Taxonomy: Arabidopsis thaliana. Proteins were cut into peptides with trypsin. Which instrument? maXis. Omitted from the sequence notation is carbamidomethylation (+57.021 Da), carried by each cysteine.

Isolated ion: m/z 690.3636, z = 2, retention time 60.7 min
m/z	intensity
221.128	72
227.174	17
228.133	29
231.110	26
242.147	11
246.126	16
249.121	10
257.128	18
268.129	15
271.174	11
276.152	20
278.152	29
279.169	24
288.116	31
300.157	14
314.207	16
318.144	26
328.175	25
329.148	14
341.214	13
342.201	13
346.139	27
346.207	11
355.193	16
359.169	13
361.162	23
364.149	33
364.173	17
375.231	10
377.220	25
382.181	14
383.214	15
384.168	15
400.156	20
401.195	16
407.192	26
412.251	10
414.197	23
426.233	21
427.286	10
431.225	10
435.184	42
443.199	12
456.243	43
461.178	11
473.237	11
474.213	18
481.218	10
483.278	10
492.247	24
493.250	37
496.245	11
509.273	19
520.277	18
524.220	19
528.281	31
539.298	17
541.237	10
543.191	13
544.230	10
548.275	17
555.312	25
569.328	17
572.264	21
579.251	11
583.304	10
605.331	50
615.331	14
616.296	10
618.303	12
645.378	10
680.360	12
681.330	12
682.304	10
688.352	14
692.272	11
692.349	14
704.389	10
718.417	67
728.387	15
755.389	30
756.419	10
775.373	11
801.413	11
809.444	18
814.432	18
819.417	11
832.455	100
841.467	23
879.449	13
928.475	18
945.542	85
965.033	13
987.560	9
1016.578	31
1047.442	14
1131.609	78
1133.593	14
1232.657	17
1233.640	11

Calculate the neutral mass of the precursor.
The calculation (m/z − 1.00728) × 2 returns 1378.713 Da.

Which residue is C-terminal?
K, lysine.

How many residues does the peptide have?
A total of 12 residues.

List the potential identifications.
FTDALNLIDVMK
How sure: very strong, 99%
Runners-up: none

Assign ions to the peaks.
[(221.128, "a(2)"), (231.110, "b(2)-18"), (249.121, "b(2)"), (278.152, "y(2)"), (288.116, "int. TDA"), (342.201, "int. LID"), (346.139, "b(3)-18"), (364.149, "b(3)"), (377.220, "y(3)"), (407.192, "a(4)"), (412.251, "int. ALNL"), (414.197, "int. DALN"), (435.184, "b(4)"), (456.243, "int. NLID"), (492.247, "y(4)"), (520.277, "a(5)"), (548.275, "b(5)"), (605.331, "y(5)"), (718.417, "y(6)"), (832.455, "y(7)"), (945.542, "y(8)"), (1016.578, "y(9)"), (1131.609, "y(10)"), (1232.657, "y(11)")]

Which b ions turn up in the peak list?
b2, b3, b4 and b5.

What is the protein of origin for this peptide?
Pentatricopeptide repeat-containing protein At3g13150 (At3g13150, Q9LK58), residues 279 to 290; it is shared, with other genes numbering 3.

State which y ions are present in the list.
y2, y3, y4, y5, y6, y7, y8, y9, y10 and y11.

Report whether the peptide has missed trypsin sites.
No, none.